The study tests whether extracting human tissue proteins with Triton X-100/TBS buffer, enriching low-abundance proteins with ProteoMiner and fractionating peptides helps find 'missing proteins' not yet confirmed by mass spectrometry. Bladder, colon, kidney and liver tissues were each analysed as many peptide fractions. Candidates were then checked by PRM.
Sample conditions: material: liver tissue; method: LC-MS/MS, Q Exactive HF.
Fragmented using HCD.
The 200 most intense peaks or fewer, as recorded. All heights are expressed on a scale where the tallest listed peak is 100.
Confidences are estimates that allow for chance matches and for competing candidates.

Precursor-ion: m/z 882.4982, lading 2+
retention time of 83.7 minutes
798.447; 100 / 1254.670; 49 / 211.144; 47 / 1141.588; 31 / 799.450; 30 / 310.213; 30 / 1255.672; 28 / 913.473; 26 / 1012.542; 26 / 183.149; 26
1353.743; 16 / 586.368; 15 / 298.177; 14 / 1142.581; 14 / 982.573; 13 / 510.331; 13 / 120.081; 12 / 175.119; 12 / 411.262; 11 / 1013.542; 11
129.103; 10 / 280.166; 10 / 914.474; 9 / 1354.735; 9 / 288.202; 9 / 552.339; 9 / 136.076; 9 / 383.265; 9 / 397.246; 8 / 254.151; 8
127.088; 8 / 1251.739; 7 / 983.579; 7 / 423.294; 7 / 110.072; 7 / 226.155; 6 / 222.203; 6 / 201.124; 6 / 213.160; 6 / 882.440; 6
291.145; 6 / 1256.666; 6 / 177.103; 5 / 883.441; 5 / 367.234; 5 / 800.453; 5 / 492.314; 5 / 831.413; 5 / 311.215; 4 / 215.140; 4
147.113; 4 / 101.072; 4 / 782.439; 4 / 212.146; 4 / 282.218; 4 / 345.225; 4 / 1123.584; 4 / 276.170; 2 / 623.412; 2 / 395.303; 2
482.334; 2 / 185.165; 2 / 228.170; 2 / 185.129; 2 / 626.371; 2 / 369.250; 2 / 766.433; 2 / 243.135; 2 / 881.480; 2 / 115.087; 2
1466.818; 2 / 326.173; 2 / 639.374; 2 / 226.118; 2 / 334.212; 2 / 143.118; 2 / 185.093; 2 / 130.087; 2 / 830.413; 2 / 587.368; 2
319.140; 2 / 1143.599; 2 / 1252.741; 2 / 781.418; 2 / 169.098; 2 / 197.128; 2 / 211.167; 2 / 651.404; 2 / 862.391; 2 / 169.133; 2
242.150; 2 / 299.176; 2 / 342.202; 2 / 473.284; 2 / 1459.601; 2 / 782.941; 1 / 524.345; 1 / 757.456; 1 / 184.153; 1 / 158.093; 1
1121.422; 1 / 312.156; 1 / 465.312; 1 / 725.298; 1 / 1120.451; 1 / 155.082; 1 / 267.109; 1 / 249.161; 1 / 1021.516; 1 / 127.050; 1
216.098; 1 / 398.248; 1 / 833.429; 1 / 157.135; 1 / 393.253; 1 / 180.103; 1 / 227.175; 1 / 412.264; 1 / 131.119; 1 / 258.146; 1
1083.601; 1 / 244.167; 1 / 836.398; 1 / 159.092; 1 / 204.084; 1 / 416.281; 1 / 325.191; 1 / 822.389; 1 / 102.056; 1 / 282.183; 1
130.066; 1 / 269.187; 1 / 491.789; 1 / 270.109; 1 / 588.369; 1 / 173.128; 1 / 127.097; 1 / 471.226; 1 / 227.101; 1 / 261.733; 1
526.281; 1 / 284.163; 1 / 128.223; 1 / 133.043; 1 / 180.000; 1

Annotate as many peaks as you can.
798.447: y7, 1254.670: y11, 211.144: PL internal, 1141.588: y10, 799.450: y7 isotope, 310.213: PLV internal, 1255.672: y11 isotope, 913.473: y8, 1012.542: y9, 183.149: PL-CO internal, 1353.743: y12, 586.368: y5, 298.177: b3, 1142.581: y10 isotope, 510.331: b5, 175.119: y1, 411.262: b4, 1013.542: y9 isotope, 280.166: b3-H2O, 914.474: y8 isotope, 1354.735: y12 isotope, 552.339: PLVLE internal, 383.265: a4, 397.246: SPLV internal, 423.294: PLVL internal, 201.124: b2, 213.160: LV internal, 1256.666: y11 2nd isotope, 800.453: y7 2nd isotope, 492.314: b5-H2O, 311.215: PLV internal isotope, 215.140: LE-CO internal, 101.072: immonium Q, 782.439: y14 2+, 212.146: PL internal isotope, 345.225: y3, 1123.584: y10-H2O, 623.412: b6, 482.334: a5, 185.165: LV-CO internal, 243.135: LE internal, 1466.818: y13, 326.173: PN[Deamidated]I internal, 185.093: SP internal, 587.368: y5 isotope, 781.418: y7-NH3, 651.404: PLVLEV internal, 242.150: IQ internal, 342.202: VLE internal, 473.284: y4, 782.941: y14 2+ isotope, 184.153: PL-CO internal isotope, 158.093: y1-NH3, 312.156: VDP internal, 398.248: SPLV internal isotope, 393.253: b4-H2O, 412.264: b4 isotope, 102.056: immonium E, 588.369: y5 2nd isotope, 173.128: a2

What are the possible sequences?
LSPLVLEVDPN[Deamidated]IQAVR
Probability: 99%

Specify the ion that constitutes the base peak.
The signal at m/z 798.447 corresponds to y7, namely the last 7 residues (PNIQAVR), charge 1+.